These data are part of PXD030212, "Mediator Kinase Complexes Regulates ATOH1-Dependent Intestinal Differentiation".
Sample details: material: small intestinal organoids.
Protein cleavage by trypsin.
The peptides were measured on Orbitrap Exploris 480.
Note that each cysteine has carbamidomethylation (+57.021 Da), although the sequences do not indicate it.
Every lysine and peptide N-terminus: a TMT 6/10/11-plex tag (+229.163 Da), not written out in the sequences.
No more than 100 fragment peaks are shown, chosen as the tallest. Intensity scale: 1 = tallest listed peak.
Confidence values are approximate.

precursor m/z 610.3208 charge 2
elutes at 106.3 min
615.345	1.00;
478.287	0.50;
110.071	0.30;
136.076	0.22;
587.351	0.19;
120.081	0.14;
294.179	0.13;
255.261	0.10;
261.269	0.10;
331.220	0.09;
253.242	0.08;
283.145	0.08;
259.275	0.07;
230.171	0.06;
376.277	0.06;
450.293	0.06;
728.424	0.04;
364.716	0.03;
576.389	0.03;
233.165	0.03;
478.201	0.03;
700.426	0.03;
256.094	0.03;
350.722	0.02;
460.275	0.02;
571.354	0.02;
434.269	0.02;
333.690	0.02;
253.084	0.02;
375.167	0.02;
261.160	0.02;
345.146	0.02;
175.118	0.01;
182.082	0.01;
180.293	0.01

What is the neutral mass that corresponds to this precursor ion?
The calculation (m/z − 1.00728) × 2 returns 1218.627 Da.

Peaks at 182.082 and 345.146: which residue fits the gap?
The gap amounts to 163.064; the matching residue is tyrosine (Y) at residue mass 163.063.

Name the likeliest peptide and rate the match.
TFHIFYY [95%]

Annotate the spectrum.
immonium H at 110.071, immonium F at 120.081, immonium Y at 136.076, y1 at 182.082, intact tag at 230.171, internal IF-CO at 233.165, internal IF at 261.160, b1 at 331.220, y2 at 345.146, b4(2+) at 364.716, a2 at 450.293, b2-H2O at 460.275, b2 at 478.287, a3 at 587.351, b3 at 615.345, b4 at 728.424

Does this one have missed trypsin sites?
None.

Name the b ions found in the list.
b1, b2, b3 and b4.

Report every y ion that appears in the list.
y1 and y2.

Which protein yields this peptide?
Myosin-11 (Myh11, O08638), residues 280 to 286 (other genes whose proteins hold it: 1).